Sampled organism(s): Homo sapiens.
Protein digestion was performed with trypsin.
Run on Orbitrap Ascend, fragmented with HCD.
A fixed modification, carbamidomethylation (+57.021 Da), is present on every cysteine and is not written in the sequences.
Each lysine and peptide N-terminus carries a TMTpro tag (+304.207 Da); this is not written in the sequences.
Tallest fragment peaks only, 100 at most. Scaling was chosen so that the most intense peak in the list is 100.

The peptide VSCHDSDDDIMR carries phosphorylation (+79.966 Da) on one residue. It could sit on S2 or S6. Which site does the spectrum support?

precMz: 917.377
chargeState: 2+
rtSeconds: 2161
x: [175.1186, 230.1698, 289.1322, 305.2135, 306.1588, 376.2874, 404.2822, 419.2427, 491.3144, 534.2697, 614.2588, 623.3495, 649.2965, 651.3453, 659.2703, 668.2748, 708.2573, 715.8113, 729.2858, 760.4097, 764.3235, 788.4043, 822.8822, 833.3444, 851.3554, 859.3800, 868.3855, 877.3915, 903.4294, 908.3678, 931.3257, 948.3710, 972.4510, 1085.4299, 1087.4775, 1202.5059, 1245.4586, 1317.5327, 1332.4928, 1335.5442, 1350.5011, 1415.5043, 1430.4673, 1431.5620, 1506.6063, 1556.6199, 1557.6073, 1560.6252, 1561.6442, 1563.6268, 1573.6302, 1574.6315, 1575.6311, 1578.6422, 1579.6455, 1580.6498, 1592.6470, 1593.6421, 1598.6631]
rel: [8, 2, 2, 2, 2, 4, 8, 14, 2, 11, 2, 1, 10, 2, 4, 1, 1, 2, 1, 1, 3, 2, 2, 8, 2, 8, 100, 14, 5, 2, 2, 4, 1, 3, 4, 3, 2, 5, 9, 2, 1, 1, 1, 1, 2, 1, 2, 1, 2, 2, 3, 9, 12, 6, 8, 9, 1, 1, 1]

Placement on S6 fits b3 at 651.3453, b4 at 788.4043 and b5 at 903.4294; placement on S2 does not. The residue carrying it is S6: VSCHDS(+79.97)DDDIMR.

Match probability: 0.99
Ion assignments:
175.1186	y1
289.1322	y2-NH3
305.2135	cleaved tag
306.1588	y2
376.2874	a1
404.2822	b1
419.2427	y3
491.3144	b2
534.2697	y4
623.3495	a3
649.2965	y5
651.3453	b3
659.2703	b9-H3PO4^2
708.2573	b9^2
715.8113	b10-H3PO4^2
760.4097	a4
764.3235	y6
788.4043	b4
833.3444	y7-H3PO4
868.3855	prec-H3PO4^2
903.4294	b5
908.3678	prec-H2O^2
931.3257	y7
948.3710	y8-H3PO4
972.4510	b6-H3PO4
1085.4299	y9-H3PO4
1087.4775	b7-H3PO4
1202.5059	b8-H3PO4
1245.4586	y10-H3PO4
1317.5327	b9-H3PO4
1332.4928	y11-H3PO4
1415.5043	b9
1430.4673	y11
1561.6442	b11-H3PO4